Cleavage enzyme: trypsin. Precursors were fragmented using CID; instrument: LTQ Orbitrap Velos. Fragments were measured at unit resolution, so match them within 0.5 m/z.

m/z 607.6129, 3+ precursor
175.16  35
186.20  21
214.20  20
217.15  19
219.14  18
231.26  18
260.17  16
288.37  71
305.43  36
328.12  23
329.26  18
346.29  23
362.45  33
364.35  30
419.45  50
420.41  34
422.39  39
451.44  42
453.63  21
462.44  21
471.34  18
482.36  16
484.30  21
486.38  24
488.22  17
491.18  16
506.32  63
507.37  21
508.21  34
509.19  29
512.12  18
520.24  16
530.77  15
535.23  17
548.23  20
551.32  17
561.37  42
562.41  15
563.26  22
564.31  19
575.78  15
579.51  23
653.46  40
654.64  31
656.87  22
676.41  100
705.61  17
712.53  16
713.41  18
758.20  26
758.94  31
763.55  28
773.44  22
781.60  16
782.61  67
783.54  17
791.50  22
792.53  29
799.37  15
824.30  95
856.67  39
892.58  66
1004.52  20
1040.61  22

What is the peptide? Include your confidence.
(itraq8)-GGSFEM(ox)TDDDSAIR
Confidence in the match: very high, 99%

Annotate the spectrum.
y6 676.41
b13(2+) 824.30
y2 288.37
b5 782.61
y8 892.58
b3 506.32
b2 419.45
y5 561.37
b4 653.46
y1 175.16
b1 362.45
y7 791.50
b3 13C 507.37
b5 13C 783.54
y9(2+) 520.24
y5 13C 562.41

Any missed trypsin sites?
Count: 0.

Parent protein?
ATP-dependent RNA helicase DHX30 (Dhx30, Q5BJS0, Rattus norvegicus), residues 224 to 237.

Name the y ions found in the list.
y1, y2, y5, y6, y7, y8 and y9.

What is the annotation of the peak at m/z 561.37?
m/z 561.37 is y5: the last 5 residues (DSAIR), charge 1+.